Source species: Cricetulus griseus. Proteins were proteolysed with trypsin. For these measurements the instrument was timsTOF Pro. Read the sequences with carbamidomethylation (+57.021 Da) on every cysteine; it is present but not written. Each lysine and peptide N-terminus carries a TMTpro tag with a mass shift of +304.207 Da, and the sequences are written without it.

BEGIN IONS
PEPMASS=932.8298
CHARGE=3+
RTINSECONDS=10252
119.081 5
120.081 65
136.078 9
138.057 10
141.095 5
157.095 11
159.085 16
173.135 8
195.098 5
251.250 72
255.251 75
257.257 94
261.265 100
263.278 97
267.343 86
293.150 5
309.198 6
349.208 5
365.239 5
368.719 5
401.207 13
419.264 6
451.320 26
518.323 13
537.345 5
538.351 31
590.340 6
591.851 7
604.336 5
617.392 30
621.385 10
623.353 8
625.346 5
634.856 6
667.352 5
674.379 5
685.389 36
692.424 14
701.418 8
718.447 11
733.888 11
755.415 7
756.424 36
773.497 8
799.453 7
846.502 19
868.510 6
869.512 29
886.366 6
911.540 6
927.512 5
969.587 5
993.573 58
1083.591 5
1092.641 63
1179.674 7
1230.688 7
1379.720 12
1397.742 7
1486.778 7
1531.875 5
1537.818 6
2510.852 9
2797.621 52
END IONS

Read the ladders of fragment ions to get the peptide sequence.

A precursor at m/z 932.8298 with charge 3+ means a neutral mass of 2795.468 Da.

y series (read from the C-terminus; start 19.018, water plus a proton):
y1 451.320: +432.302 = K(+304.21)
y2 538.351: +87.031 = S
y3 685.389: +147.038 = M(+15.99)
y4 756.424: +71.035 = A
y5 869.512: +113.088 = L/I
y7 1083.591: +214.079 = a gap consistent with D + V
Remainder from the last y ion to MH+: 1712.88 = a gap, left open

Series: b; read from: N-terminus; start: a proton (1.007):
b1 419.264: +418.257 = N with the terminal +304.21
b2 518.323: +99.059 = V
b3 617.392: +99.069 = V
b4 718.447: +101.055 = T
b5 846.502: +128.055 = Q
b6 993.573: +147.071 = F
b7 1092.641: +99.068 = V
b8 1179.674: +87.033 = S
b10 1397.742: +218.068 = a gap consistent with A + M(+15.99), or M + S

Joining the ladders at b 1397.742 and y 1083.591: 316.15 = a gap consistent with C(+57.02) + R

Putting the steps together: NVVTQFVS(218.068 Da)(316.15 Da)(214.079 Da)LAM(+15.99)SK. This is not a full sequence. L is written for L/I.

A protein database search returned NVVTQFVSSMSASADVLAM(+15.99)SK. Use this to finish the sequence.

218.068: SM, 218.073 by calculation
316.15: SASA, 316.138 by calculation
214.079: DV, 214.095 by calculation
Its calculated mass is 2795.469 Da, and the precursor gives 2795.468.

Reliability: firm
Fragment annotation: 120.081 = immonium F, 419.264 = b1, 451.320 = y1, 518.323 = b2, 538.351 = y2, 617.392 = b3, 685.389 = y3, 692.424 = y4-CH4SO, 701.418 = b4-NH3, 718.447 = b4, 756.424 = y4, 846.502 = b5, 869.512 = y5, 993.573 = b6, 1083.591 = y7, 1092.641 = b7, 1179.674 = b8, 1379.720 = b10-H2O, 1397.742 = b10, 1537.818 = b12-H2O